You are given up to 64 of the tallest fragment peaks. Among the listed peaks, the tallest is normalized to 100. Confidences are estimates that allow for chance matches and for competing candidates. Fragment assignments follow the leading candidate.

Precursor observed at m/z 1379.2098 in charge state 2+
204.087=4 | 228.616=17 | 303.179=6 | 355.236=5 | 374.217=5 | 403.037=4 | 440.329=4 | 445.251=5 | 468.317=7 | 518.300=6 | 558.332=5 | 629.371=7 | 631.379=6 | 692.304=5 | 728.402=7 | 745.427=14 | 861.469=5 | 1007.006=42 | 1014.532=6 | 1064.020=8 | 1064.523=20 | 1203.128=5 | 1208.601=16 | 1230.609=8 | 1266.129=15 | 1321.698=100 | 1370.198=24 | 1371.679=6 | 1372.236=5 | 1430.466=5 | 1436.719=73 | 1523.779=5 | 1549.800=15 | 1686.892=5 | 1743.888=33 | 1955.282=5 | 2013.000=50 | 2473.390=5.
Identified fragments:
m/z 303.179: y3 +GAR
m/z 374.217: y4 +A
m/z 445.251: y5 +A
m/z 558.332: y6 +L
m/z 629.371: y7 +A
m/z 861.469: y9 +TM
m/z 1549.800: y15
m/z 1686.892: y16 +H
m/z 1743.888: y17 +G
m/z 2013.000: y20 +PGD
m/z 1007.006: y20^2
m/z 1064.020: y21^2 +N
m/z 1230.609: y24^2 +GLY
m/z 1266.129: y25^2 +A
m/z 355.236: b4
m/z 468.317: b5 +L
m/z 631.379: b6 +Y
m/z 745.427: b7 +N
m/z 1014.532: b10 +PGD
m/z 1208.601: b12 +GH
m/z 1321.698: b13 +I
m/z 1436.719: b14 +D
m/z 728.402: b7-NH3
m/z 1370.198: parent-H2O^2
Suggested sequence: ILAGLYNPGDGHIDPYSLTMALAAGAR (0.99)
Intensity explained: 83%
Bonds covered: 17 of 26
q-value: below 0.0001
Taxon: Mus musculus

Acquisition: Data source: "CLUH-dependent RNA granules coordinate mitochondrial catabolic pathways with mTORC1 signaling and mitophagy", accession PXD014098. The sample was taken from Mus musculus. The sample: material: primary hepatocytes; genotype: liver-specific Cluh knockout. The peptides result from digestion with trypsin. MS instrument: Q Exactive | fragmentation: HCD.